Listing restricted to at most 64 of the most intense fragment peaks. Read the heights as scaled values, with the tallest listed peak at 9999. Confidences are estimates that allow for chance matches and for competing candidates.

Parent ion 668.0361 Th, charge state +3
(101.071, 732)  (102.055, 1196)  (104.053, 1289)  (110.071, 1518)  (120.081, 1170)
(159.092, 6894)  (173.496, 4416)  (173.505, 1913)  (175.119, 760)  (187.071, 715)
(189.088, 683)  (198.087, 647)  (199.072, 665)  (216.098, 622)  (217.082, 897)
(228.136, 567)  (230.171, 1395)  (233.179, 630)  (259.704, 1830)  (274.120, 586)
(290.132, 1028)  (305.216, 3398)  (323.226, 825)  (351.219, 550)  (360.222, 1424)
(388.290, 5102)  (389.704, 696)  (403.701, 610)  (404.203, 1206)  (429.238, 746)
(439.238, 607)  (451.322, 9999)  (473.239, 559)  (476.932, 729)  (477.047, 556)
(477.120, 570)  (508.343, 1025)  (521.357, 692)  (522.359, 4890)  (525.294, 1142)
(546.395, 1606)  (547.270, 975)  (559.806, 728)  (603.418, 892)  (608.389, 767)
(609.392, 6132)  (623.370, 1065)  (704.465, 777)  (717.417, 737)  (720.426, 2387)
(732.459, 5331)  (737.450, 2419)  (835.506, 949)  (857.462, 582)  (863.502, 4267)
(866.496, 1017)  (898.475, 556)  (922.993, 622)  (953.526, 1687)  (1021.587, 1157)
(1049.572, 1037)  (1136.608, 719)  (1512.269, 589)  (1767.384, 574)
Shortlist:
- K(tmtpro)LGEMWSEQSAK(tmtpro), 0.98
Theoretical neutral mass: 2001.0850 Da
Precursor mass error: +0.7 ppm
Matched intensity: 65%
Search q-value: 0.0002
Protein: High mobility group protein B2 (Hmgb2, P30681)
Residues: 128-139
Organism: Mus musculus
Precursor neutral mass: 2001.086 Da
Ions assigned: 101.071 (imm Q) | 102.055 (imm E) | 104.053 (imm M) | 159.092 (imm W) | 187.071 (internal GE) | 189.088 (internal SE-CO) | 198.087 (internal QS-H2O) | 199.072 (internal SE-H2O) | 216.098 (internal QS) | 217.082 (internal SE) | 274.120 (internal WS) | 305.216 (cleaved tag) | 360.222 (y4-H2O(2+)) | 451.322 (y1) | 522.359 (y2) | 525.294 (b6(2+)) | 546.395 (b2) | 559.806 (b7-H2O(2+)) | 603.418 (b3) | 609.392 (y3) | 704.465 (a4) | 720.426 (y4-NH3) | 732.459 (b4) | 737.450 (y4) | 835.506 (a5) | 863.502 (b5) | 866.496 (y5) | 953.526 (y6) | 1021.587 (a6) | 1049.572 (b6) | 1136.608 (b7)

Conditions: The sample was prepared from Mus musculus. The protease used was trypsin. The fragmentation method was HCD, and the measurements were made on Orbitrap Fusion.